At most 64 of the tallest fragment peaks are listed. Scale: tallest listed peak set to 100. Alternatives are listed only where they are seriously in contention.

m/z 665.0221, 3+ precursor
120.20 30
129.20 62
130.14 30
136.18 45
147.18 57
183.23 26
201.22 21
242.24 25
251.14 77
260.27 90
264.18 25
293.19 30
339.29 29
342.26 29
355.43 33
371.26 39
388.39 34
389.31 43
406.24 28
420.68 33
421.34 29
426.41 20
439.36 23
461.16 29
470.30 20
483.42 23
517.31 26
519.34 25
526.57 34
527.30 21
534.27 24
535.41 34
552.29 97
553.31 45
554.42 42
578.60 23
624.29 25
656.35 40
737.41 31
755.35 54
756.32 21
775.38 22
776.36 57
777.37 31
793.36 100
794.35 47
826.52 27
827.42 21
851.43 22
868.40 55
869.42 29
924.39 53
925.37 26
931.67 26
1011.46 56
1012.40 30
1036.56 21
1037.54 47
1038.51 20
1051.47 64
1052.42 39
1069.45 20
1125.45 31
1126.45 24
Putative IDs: {"MPLKVDALNSMQLYEIK": "99%"}
Modified residues: none
Elemental formula: C89H149N21O26S2
Monoisotopic mass: 1992.0424 Da
Intensity explained: 48%
Cleavages seen: 12 of 16
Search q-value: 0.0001
Precursor neutral mass: 1992.044 Da
Stretches of unproven order: P2-L3, V5-A7, Q12-L13
Assignments: y6 = 793.36 | y4 = 552.29 | y2 = 260.27 | y1 = 147.18 | y8 = 1011.46 | b8 = 868.40 | b7 = 755.35 | y7 = 924.39 | y6 isotope = 794.35 | imm Y = 136.18 | y4 isotope = 553.31 | y3 = 389.31 | b10++ = 535.41 | y9 = 1125.45 | y8 isotope = 1012.40 | b8 isotope = 869.42 | b3 = 342.26 | y14++ = 826.52 | y16++ = 931.67 | y7 isotope = 925.37 | y4-H2O = 534.27 | y9 isotope = 1126.45 | y6-H2O = 775.38 | b8-NH3 = 851.43 | b7 isotope = 756.32 | b4 = 470.30 | b10 = 1069.45

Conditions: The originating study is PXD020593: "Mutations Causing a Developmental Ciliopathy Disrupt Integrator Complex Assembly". Organisms in this study: Drosophila melanogaster and Homo sapiens. Sample conditions: strain: S2. Proteins were proteolysed with trypsin. Note that the instrument was Orbitrap Fusion. Fragment m/z values are accurate only to about 0.5.